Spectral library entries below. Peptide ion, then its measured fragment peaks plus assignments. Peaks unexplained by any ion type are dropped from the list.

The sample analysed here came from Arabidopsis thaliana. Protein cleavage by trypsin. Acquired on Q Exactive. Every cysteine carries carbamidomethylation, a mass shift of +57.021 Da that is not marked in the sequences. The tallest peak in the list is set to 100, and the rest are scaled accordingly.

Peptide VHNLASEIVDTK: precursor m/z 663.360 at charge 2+
(1089.579 100%) [y10]
(613.827 56%) [y11(2+)]
(975.535 37%) [y9]
(862.455 29%) [y8]
(363.185 19%) [y3]
(791.406 11%) [y7]
(464.268 11%) [b4]
(654.839 10%) [precursor-NH3(2+)]
(734.351 9%) [b7-NH3]
Assignment confidence: 0.99

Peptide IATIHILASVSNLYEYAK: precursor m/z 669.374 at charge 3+
(987.483 100%) [y8]
(673.324 87%) [y5]
(902.554 67%) [b9-H2O]
(649.408 58%) [b6]
(900.448 57%) [y7]
(786.404 48%) [y6]
(920.564 45%) [b9]
(536.323 43%) [b5]
(833.529 35%) [b8]
(510.261 31%) [y4]
(1173.592 31%) [y10]
(1357.719 30%) [y12]
(970.457 26%) [y8-NH3]
(1244.614 26%) [y11]
(381.217 23%) [y3]
(1001.609 22%) [b10-H2O]
(465.282 21%) [int(TIHI)]
(762.487 20%) [b7]
(1086.567 19%) [y9]
(601.853 15%) [b12-H2O(2+)]
(451.780 15%) [b9-H2O(2+)]
(883.419 14%) [y7-NH3]
(631.396 11%) [b6-H2O]
(492.239 7%) [y4-H2O]
Assignment confidence: 0.99

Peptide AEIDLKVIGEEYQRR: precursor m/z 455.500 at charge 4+
(575.304 100%) [y9(2+)]
(753.409 65%) [y12(2+)]
(639.352 60%) [y10(2+)]
(525.775 48%) [y8(2+)]
(695.901 33%) [y11(2+)]
(540.305 28%) [y13(3+)]
(469.226 26%) [y7(2+)]
(502.612 19%) [y12(3+)]
(464.264 12%) [y11(3+)]
(426.569 11%) [y10(3+)]
(920.424 9%) [y7-NH3]
(583.319 8%) [y14(3+)]
(1033.505 6%) [y8-NH3]
(744.899 6%) [y12-NH3(2+)]
(630.836 4%) [y10-NH3(2+)]
(605.318 3%) [y4-NH3]
(687.382 3%) [y11-NH3(2+)]
Assignment confidence: 0.99

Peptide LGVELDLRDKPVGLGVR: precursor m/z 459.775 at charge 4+
(783.955 100%) [y14(2+)]
(605.375 48%) [y11(2+)]
(719.436 48%) [y13(2+)]
(662.893 32%) [y12(2+)]
(501.318 28%) [y5]
(774.948 22%) [y14-H2O(2+)]
(697.441 22%) [y7]
(575.003 21%) [y16(3+)]
(403.920 15%) [y11(3+)]
(522.977 13%) [y14(3+)]
(600.382 12%) [y6]
(349.219 10%) [y7(2+)]
(555.998 9%) [y15(3+)]
(513.316 8%) [int(LRDK)]
(825.539 7%) [y8]
(479.959 6%) [y13(3+)]
(548.833 4%) [y10(2+)]
(654.379 4%) [y12-NH3(2+)]
(710.427 4%) [y13-H2O(2+)]
Assignment confidence: 0.99

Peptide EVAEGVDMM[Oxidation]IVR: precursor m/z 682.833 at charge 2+
(936.469 100%) [y8]
(1136.546 92%) [y10]
(1072.548 81%) [y10-CH4SO]
(872.472 80%) [y8-CH4SO]
(1065.510 56%) [y9]
(716.381 40%) [y6-CH4SO]
(1001.509 38%) [y9-CH4SO]
(780.359 35%) [y6]
(665.359 27%) [y5]
(486.218 23%) [b5]
(601.354 17%) [y5-CH4SO]
(815.440 11%) [y7-CH4SO]
(534.307 10%) [y4]
Assignment confidence: 0.90
Alternatives: EVAEGVDM[Oxidation]MIVR (prob. 0.05)